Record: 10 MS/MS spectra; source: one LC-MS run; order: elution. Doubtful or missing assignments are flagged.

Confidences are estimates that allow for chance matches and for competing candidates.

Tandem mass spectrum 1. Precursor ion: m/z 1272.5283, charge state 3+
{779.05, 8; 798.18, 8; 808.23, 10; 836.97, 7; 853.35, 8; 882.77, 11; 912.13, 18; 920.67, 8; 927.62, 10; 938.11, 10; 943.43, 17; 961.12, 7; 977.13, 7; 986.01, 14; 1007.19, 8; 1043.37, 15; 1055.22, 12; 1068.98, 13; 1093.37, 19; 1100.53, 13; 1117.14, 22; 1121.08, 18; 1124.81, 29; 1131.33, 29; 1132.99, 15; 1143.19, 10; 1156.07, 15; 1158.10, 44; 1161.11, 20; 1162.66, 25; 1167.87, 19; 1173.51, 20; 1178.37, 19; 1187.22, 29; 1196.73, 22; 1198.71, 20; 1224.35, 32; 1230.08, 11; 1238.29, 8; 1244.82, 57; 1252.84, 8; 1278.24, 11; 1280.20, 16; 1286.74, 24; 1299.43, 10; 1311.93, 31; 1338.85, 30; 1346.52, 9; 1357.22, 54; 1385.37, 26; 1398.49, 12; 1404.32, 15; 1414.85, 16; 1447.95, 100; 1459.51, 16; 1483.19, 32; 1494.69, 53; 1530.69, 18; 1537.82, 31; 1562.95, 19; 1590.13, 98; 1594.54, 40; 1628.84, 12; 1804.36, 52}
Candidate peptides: no reliable match

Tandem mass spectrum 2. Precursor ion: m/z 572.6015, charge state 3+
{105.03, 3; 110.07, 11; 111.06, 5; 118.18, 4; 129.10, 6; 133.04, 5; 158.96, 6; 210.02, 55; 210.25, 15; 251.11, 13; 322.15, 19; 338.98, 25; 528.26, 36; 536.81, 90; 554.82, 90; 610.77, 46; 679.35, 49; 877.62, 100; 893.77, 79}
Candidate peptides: no reliable match

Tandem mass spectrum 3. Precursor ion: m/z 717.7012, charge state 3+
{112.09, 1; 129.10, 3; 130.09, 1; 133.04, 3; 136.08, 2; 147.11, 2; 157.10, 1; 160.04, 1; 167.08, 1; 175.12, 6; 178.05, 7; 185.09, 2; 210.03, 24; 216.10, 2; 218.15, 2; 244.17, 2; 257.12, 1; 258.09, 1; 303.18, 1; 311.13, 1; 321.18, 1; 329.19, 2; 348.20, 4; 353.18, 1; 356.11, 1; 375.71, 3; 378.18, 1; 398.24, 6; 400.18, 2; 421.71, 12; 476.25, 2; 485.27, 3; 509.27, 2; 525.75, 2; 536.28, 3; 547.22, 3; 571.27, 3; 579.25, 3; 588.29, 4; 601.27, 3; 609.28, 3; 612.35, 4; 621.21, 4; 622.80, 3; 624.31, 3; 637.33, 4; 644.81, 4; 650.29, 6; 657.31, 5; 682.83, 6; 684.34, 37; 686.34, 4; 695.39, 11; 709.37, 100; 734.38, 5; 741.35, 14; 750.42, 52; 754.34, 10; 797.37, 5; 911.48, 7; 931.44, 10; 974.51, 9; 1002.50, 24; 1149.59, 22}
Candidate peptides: {"RLEAAATM(ox)AAPSGSAPPASPGPK": "90%"}
Matched intensity: 36%
From protein: N-acetyltransferase domain-containing protein (CHLRE_09g395917v5, A0A2K3DEL5)
Peak annotations: imm. R-NH3 at 112.09, y1-H2O at 129.10, y1-NH3 at 130.09, y1 at 147.11, GSA internal at 216.10, y2 at 244.17, b7-H2O++ at 348.20, SAPP internal at 353.18, y8++ at 375.71, y4 at 398.24, PSGSA internal at 400.18, b8-H2O++ at 421.71, y5 at 485.27, b6 at 612.35, y15-H2O++ at 637.33, b14-NH3++ at 657.31, b7-H2O at 695.39, y8 at 750.42, a10 at 974.51, b10 at 1002.50, y13 at 1149.59

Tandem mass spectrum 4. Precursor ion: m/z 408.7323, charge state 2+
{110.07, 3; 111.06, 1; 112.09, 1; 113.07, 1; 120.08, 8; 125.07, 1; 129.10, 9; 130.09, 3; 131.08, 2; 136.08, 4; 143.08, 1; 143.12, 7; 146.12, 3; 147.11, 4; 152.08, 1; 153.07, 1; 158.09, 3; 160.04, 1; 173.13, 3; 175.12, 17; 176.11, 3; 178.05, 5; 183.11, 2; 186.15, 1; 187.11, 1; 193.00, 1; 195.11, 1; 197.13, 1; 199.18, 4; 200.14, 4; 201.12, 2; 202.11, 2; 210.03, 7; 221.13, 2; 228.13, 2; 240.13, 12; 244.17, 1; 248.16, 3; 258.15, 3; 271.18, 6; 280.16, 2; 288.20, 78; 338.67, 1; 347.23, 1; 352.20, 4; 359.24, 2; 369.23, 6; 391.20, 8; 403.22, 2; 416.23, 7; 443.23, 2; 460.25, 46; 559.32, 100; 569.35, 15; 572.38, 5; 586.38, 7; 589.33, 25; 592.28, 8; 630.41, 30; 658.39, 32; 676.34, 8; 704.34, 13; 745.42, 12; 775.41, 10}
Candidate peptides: unidentified

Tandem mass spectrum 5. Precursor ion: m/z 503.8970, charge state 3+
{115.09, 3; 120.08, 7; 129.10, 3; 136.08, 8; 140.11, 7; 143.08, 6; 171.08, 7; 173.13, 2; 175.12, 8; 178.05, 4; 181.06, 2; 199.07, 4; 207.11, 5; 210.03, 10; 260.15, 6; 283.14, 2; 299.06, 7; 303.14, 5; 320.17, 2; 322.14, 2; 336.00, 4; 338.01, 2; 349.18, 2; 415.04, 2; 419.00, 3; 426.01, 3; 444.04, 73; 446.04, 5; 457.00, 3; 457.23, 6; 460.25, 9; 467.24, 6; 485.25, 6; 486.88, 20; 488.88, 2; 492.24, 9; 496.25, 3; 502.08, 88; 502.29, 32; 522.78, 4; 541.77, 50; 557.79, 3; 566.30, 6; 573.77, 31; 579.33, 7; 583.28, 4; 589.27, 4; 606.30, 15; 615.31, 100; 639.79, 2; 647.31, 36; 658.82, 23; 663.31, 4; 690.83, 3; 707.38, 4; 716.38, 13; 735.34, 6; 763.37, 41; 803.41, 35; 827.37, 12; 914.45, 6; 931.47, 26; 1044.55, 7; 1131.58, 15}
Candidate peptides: no peptide assigned

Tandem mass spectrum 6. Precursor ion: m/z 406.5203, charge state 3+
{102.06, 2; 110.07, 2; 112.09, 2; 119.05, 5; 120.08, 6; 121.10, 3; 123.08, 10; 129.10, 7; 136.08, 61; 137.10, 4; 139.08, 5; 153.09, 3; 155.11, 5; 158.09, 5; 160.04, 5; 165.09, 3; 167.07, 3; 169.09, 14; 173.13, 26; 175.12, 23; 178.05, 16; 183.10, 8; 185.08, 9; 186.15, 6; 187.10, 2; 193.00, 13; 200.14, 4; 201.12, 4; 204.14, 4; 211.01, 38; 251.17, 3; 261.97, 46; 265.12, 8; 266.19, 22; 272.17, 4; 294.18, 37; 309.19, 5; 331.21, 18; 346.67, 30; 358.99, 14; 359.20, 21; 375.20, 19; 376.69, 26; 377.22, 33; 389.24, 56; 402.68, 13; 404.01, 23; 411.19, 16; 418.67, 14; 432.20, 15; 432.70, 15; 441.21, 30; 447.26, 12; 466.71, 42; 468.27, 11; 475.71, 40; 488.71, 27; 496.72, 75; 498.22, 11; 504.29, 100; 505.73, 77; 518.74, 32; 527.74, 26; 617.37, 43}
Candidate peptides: no reliable match

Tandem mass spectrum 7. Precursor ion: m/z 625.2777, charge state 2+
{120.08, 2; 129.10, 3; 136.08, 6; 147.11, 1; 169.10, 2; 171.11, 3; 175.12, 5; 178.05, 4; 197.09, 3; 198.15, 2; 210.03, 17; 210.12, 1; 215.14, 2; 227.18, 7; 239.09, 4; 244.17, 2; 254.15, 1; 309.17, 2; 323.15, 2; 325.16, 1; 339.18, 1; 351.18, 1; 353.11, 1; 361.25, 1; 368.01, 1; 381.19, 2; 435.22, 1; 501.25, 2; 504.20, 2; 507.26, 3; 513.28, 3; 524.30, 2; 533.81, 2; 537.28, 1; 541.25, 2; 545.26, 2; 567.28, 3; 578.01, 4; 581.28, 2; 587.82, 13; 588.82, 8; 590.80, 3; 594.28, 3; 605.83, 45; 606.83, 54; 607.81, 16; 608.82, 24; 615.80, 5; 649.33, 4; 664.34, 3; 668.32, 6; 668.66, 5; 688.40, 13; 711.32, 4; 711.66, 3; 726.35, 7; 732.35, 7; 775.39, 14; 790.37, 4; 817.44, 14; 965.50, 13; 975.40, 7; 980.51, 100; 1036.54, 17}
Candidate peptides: unknown

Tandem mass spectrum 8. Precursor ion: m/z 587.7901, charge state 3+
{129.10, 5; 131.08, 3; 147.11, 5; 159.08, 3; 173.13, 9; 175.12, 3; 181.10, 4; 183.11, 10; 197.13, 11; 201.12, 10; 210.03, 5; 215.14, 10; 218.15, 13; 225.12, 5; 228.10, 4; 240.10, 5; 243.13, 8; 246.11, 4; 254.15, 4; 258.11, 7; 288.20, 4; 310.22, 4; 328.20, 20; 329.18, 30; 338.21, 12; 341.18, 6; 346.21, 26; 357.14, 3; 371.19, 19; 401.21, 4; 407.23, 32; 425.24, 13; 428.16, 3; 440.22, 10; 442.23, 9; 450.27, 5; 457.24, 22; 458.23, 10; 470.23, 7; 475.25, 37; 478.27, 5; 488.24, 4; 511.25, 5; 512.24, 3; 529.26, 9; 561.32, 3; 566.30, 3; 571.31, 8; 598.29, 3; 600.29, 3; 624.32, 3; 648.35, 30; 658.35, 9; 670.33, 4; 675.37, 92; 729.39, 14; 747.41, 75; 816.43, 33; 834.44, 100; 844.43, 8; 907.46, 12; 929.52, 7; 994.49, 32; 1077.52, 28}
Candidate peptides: unidentified

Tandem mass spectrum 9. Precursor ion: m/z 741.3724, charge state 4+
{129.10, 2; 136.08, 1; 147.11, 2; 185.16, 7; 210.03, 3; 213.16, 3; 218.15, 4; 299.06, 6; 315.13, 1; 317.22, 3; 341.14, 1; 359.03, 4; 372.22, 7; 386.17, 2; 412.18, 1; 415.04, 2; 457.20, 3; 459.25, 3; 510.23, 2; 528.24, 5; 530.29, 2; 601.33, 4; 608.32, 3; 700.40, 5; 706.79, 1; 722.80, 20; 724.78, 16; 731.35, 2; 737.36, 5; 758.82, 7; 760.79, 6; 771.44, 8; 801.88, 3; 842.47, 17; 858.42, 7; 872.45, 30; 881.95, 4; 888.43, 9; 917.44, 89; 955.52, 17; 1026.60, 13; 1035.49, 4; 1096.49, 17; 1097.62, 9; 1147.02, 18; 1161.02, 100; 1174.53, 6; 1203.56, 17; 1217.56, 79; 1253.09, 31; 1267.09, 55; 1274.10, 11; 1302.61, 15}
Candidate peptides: {"VLSSQNGREYLLEEEQRGGEEEIVAK": "90%"}
Matched intensity: 28%
Peak annotations: y1-H2O at 129.10, imm. Y at 136.08, y1 at 147.11, a2 at 185.16, b2 at 213.16, y2 at 218.15, y3 at 317.22, y11++ at 608.32, y13++ at 737.36, y14++ at 801.88, y15++ at 858.42, y23+++ at 888.43, y24+++ at 917.44, b22++ at 1267.09

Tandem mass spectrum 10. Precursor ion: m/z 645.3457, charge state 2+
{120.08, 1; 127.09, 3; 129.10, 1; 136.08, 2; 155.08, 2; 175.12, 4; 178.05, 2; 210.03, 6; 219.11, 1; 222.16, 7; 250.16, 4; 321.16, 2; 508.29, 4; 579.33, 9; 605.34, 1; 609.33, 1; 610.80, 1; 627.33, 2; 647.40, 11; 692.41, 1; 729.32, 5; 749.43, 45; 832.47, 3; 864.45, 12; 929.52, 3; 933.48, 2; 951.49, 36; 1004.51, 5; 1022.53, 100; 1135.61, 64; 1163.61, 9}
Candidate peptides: no reliable match

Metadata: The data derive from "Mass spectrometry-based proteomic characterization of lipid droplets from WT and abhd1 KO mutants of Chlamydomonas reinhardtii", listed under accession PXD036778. The sample material stems from Chlamydomonas reinhardtii. Recorded for this sample: material: isolated lipid droplets; treatment: nitrogen starvation; genotype: abhd1-1 knockout. The digesting enzyme was trypsin. The peptides were measured on Q Exactive HF.